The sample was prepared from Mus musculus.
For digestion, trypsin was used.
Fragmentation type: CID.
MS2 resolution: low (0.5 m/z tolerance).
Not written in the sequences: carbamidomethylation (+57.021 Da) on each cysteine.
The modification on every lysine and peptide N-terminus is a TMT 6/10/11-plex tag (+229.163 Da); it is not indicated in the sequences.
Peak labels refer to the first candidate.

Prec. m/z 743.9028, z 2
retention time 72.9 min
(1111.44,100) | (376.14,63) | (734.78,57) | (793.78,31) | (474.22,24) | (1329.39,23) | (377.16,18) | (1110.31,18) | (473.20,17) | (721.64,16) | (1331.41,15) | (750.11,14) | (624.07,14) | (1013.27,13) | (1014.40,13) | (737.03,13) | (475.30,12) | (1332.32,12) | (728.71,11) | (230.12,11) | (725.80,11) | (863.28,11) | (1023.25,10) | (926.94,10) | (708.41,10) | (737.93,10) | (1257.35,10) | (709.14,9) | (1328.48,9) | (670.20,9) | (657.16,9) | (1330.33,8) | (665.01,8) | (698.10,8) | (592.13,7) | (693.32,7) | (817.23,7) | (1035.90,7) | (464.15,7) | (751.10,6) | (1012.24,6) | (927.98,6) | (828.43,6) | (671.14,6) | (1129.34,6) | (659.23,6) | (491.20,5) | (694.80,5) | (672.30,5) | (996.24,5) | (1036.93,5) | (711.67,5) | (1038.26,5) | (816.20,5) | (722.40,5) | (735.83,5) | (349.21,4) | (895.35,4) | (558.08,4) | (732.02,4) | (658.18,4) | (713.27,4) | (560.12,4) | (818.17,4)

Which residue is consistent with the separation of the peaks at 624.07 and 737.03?
With a residue mass of 113.08, leucine or isoleucine (L/I) matches the gap of 112.96.

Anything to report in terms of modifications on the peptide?
No.

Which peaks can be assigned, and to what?
349.21: a1+ | 376.14: y1+ | 464.15: b2+ | 473.20: y2-H2O+ | 474.22: y2-NH3+ | 491.20: y2+ | 592.13: y3+ | 624.07: b3+ | 693.32: y4+ | 709.14: a4+ | 734.78: precursor-H2O++ | 737.03: b4+ | 750.11: y5+ | 751.10: y5+ M+1 | 863.28: y6+ | 895.35: b6+ | 996.24: b7+ | 1023.25: y7+ | 1110.31: y8+ | 1111.44: b8+

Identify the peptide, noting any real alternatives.
- FSCLGTTDK: secure

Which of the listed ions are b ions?
b2, b3, b4, b6, b7 and b8.

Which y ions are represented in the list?
y1, y2, y3, y4, y5, y6, y7 and y8.